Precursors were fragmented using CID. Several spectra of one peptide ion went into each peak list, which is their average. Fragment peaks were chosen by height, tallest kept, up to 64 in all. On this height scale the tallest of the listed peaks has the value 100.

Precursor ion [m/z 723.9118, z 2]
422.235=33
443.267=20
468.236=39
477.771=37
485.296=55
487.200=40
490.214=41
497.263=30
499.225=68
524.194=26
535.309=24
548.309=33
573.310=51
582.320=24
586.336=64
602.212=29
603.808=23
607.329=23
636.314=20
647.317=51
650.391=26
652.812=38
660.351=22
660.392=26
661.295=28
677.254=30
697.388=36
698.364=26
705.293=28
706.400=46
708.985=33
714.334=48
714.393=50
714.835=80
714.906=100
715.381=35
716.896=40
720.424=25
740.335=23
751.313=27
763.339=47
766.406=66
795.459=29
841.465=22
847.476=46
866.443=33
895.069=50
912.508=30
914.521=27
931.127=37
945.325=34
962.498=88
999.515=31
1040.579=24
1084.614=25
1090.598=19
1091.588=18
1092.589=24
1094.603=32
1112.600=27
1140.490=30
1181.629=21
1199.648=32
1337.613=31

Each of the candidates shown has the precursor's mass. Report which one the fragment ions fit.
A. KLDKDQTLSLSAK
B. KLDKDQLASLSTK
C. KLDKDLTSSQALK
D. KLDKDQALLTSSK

Chosen: B (KLDKDQLASLSTK).

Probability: 0.99
Annotated peaks: 485.296: b4; 487.200: internal DKDQ; 535.309: y5; 548.309: b10-NH3^2+; 582.320: b5-H2O; 714.906: precursor-H2O^2+; 715.381: precursor-NH3^2+; 841.465: b7; 847.476: y8; 912.508: b8; 962.498: y9; 999.515: b9; 1084.614: a10; 1090.598: y10; 1091.588: y10 iso1; 1092.589: y10 iso2; 1094.603: b10-H2O; 1112.600: b10; 1181.629: b11-H2O; 1199.648: b11